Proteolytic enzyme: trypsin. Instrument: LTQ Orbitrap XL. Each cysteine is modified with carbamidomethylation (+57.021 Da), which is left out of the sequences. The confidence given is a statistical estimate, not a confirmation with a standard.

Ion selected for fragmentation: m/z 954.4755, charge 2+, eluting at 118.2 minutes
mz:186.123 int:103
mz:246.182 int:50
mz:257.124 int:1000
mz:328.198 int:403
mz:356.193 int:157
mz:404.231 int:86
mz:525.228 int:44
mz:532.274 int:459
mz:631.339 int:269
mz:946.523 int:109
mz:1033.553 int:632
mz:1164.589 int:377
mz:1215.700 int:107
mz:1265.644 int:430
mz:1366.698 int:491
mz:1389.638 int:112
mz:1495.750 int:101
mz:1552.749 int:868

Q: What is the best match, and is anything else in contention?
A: {"AANVGETTMSTTLVNGDVK": "confident"}

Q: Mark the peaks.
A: y2 = 246.182; b3 = 257.124; a4 = 328.198; b4 = 356.193; b6-NH3 = 525.228; y5 = 532.274; y6 = 631.339; y9 = 946.523; y10 = 1033.553; y11 = 1164.589; y12 = 1265.644; y13 = 1366.698; y14 = 1495.750; y15 = 1552.749

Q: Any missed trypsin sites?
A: There are none.

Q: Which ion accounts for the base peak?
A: At m/z 257.124: b3, corresponding to the first 3 residues (AAN), charge 1+.